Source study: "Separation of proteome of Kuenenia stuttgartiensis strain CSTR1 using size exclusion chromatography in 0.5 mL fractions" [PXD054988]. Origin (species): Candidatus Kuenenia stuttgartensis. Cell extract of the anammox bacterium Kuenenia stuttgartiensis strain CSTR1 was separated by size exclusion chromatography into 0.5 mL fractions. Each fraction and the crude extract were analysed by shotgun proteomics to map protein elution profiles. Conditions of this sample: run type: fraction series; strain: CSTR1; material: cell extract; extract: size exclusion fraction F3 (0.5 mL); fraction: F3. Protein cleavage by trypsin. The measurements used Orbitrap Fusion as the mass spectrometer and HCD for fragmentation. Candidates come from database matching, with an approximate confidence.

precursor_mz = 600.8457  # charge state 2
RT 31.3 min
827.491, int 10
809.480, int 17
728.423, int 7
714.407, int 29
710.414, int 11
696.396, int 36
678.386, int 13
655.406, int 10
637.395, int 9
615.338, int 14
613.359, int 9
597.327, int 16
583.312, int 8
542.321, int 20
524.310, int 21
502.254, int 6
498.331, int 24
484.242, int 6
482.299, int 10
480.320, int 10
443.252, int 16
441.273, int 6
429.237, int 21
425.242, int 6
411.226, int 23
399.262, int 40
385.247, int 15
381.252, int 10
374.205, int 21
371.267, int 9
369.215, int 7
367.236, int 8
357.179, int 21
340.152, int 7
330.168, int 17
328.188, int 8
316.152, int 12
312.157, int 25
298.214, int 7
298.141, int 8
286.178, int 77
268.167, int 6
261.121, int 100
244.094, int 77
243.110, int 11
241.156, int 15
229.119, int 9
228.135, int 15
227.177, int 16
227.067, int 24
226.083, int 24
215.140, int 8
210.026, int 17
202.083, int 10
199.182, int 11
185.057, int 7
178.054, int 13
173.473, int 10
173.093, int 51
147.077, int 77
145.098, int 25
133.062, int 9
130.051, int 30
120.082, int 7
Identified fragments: {"147.08": "y1", "261.12": "y2", "374.21": "y3", "173.09": "b2", "286.18": "b3", "399.26": "b4", "498.33": "b5", "613.36": "b6", "714.41": "b7", "827.49": "b8", "130.05": "y1-NH3", "243.11": "y2-H2O", "244.09": "y2-NH3", "357.18": "y3-NH3", "268.17": "b3-H2O", "381.25": "b4-H2O", "480.32": "b5-H2O", "696.40": "b7-H2O", "809.48": "b8-H2O", "145.10": "a2", "371.27": "a4", "199.18": "internal IL-CO", "215.14": "internal TI", "227.18": "internal IL", "228.14": "internal IN", "298.14": "internal VDT-H2O", "298.21": "internal AIL", "312.16": "internal DTI-H2O", "316.15": "internal VDT", "328.19": "internal LVD", "330.17": "internal DTI", "429.24": "internal LVDT", "441.27": "internal ILVD", "443.25": "internal DTII"}
First choice: TAILVDTIINQ
Certainty: 99%
Elemental formula: C53H93N13O18; Error: +0.6 ppm; Matched intensity: 70%; Source protein: ATP synthase subunit alpha (atpA, Q1Q3H2); Species: Kuenenia stuttgartiensis; Observed mass: 1199.677 Da; Cleavage: one end was not made by the enzyme; Order not shown by the fragments: T1-A2